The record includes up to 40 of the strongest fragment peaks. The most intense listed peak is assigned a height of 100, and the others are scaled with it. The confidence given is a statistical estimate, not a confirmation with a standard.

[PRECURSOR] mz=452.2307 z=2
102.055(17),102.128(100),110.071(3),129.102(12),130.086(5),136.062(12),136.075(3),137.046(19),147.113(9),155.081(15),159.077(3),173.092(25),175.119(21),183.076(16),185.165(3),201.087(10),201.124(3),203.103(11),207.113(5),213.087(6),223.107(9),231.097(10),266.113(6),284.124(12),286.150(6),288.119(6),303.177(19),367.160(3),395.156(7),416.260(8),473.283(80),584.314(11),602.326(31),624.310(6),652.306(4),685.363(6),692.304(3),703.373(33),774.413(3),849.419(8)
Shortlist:
* EATEGLQR | secure
PTMs: none | Molecular formula: C36H62N12O15 | Calculated mass: 902.4458 Da | Precursor error: +1.2 ppm | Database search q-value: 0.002 | From protein: Stress-induced-phosphoprotein 1 (stip1, Q5RKM3) | Protein positions: 462-469 | Precursor neutral mass: 902.447 Da | Residues the ladder does not order: none
Assignments: 102.055 -> a_1 | 173.092 -> a_2 | 175.119 -> y_1 | 183.076 -> b_2-H2O | 201.087 -> b_2 | 203.103 -> internal TE-CO | 213.087 -> internal TE-H2O | 231.097 -> internal TE | 284.124 -> b_3-H2O | 286.150 -> y_2-NH3 | 288.119 -> internal TEG | 303.177 -> y_2 | 416.260 -> y_3 | 473.283 -> y_4 | 584.314 -> y_5-H2O | 602.326 -> y_5 | 685.363 -> y_6-H2O | 703.373 -> y_6 | 774.413 -> y_7

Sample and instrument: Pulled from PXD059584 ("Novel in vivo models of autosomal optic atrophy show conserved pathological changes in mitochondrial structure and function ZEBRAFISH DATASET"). The analysed material came from Danio rerio. Conditions of this sample: material: larval heads. Proteolysis was carried out with trypsin. Analysis was carried out on Q Exactive. The software merged each recognised isotope cluster into one peak at charge 1.